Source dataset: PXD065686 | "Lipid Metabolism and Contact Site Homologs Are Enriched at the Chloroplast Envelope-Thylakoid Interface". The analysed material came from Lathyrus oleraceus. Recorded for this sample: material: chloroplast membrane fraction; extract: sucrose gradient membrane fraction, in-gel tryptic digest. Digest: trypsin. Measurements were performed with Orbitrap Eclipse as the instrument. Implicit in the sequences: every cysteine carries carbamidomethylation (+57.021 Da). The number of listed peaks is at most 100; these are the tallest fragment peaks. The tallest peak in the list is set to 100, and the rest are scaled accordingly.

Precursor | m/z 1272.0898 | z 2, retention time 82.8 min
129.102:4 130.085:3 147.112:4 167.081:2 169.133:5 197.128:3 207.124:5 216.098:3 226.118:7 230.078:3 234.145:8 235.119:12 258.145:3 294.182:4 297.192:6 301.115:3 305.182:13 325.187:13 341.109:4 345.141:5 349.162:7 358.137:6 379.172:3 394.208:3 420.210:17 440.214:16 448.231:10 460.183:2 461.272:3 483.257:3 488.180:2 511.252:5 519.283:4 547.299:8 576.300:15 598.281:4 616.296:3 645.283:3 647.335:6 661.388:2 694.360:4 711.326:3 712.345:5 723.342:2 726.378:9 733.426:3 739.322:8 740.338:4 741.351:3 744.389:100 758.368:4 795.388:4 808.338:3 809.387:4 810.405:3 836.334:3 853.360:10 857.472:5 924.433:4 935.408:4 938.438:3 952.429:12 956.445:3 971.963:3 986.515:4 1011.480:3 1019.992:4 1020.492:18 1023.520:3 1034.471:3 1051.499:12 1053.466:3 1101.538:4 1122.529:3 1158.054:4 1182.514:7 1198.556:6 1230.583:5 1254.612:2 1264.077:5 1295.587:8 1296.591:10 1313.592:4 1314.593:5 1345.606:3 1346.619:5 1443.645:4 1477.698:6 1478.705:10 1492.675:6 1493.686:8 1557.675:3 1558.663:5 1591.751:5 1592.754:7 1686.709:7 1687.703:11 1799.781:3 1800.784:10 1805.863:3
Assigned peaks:
147.112  y1
234.145  y2
305.182  y3
420.210  y4
519.283  y5
576.300  y6
647.335  y7
744.389  y8
857.472  y9
986.515  y10
1101.538  y11
1230.583  y12
1345.606  y13
1492.675  y14
1591.751  y15
1019.992  y19++
1198.556  b23++
129.102  y1-H2O
130.085  y1-NH3
726.378  y8-H2O
1011.480  y19-NH3++
1295.587  b12-NH3
226.118  int(PAG)
325.187  int(PAGV)
349.162  int(PHN)
440.214  int(PAGVD)
448.231  int(PHNV)
511.252  int(PAGVDA)
547.299  int(PHNVV)
1020.492  y19++ isotope
1296.591  b12-NH3 isotope
1346.619  y13 isotope
1493.686  y14 isotope
1592.754  y15 isotope
What it could be:
#1 NNAGFPHNVVFDEDEIPAGVDASK picked at isotope +1, 0.90
Elemental formula: C111H164N30O39
Intensity explained: 54%
Order not shown by the fragments: N1-F5, P6-V9